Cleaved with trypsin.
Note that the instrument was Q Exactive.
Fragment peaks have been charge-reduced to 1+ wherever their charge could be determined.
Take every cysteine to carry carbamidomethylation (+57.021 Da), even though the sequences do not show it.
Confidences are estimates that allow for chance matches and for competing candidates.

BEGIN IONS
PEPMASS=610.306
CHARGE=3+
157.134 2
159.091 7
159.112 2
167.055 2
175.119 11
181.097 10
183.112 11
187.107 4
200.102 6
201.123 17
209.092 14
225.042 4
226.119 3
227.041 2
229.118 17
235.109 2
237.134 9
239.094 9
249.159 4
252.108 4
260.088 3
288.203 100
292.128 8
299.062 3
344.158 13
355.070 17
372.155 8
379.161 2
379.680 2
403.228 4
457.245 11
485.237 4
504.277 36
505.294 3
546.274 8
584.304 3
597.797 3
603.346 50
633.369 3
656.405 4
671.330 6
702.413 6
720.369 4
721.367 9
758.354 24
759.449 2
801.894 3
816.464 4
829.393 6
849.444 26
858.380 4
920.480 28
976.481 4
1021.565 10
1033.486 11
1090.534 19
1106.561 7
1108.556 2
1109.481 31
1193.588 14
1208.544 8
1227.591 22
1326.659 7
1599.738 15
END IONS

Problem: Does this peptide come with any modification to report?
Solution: None.

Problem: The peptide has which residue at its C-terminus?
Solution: Arginine (R).

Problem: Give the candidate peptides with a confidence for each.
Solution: EPYLVHNCGGVVTDLR, probability 99%

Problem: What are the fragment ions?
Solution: 175.119 is y1, 288.203 is y2, 403.228 is y3, 504.277 is y4, 603.346 is y5, 702.413 is y6, 759.449 is y7, 816.464 is y8, 976.481 is y9, 1090.534 is y10, 1227.591 is y11, 1326.659 is y12, 720.369 is y13 2+, 801.894 is y14 2+, 209.092 is b2-H2O, 372.155 is b3-H2O, 485.237 is b4-H2O, 584.304 is b5-H2O, 721.367 is b6-H2O, 1109.481 is b10-H2O, 1208.544 is b11-H2O, 183.112 is VT-H2O internal, 201.123 is VT internal, 229.118 is DL internal, 237.134 is VH internal, 252.108 is HN internal

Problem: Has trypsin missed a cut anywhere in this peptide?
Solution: It has none.

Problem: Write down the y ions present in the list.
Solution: y1, y2, y3, y4, y5, y6, y7, y8, y9, y10, y11, y12, y13 and y14.

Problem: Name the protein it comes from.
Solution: WD repeat-containing protein 46 (wdr-46, Q19873), residues 408 to 423.